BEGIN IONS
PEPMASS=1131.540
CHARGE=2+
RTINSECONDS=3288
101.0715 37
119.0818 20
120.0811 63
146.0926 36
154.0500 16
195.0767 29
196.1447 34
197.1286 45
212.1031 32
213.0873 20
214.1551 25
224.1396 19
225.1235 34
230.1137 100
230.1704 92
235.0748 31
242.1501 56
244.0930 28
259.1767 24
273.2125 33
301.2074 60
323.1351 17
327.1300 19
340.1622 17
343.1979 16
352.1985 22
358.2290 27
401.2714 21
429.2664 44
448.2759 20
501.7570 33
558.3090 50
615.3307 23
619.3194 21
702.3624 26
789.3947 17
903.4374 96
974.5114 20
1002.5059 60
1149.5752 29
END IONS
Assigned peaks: 301.2074 (b_1) | 358.2290 (b_2) | 429.2664 (b_3) | 558.3090 (b_4) | 615.3307 (b_5) | 702.3624 (b_6) | 789.3947 (b_7) | 903.4374 (b_8) | 1002.5059 (b_9) | 1149.5752 (b_10) | 242.1501 (y_2-H2O) | 273.2125 (a_1) | 401.2714 (a_3) | 974.5114 (a_9) | 343.1979 (internal TQI) | 101.0715 (imm. Q) | 120.0811 (imm. F) | 230.1704 (whole tag)
Proposed peptides:
* (+229.16)-AGAEGSSNVFSM(+15.99)FDQTQIQ (strong)
Elemental formula: C93[13C]4H149N24[15N]O35S
Theoretical neutral mass: 2261.0473 Da
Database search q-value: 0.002
Source protein: Myosin regulatory light chain 11 (Myl11, P97457)
Species: Mus musculus
Observed mass: 2261.065 Da
Cleavage: one end was not made by the enzyme

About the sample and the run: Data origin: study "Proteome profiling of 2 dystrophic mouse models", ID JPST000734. The material is from Mus musculus. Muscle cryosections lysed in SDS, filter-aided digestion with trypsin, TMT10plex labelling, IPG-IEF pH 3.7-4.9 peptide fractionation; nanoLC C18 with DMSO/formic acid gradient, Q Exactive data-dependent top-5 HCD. Sample details: strain: C57BL/6 background; material: tibialis anterior muscle; health: mixed: healthy and Duchenne muscular dystrophy models; time: 16 weeks of age; multiplexed genotypes: wild type, mdx, mdx52 (3 mice each); fraction: IEF fraction 25. Protein digestion was performed with trypsin. Fragmentation by HCD; spectra measured on Q Exactive.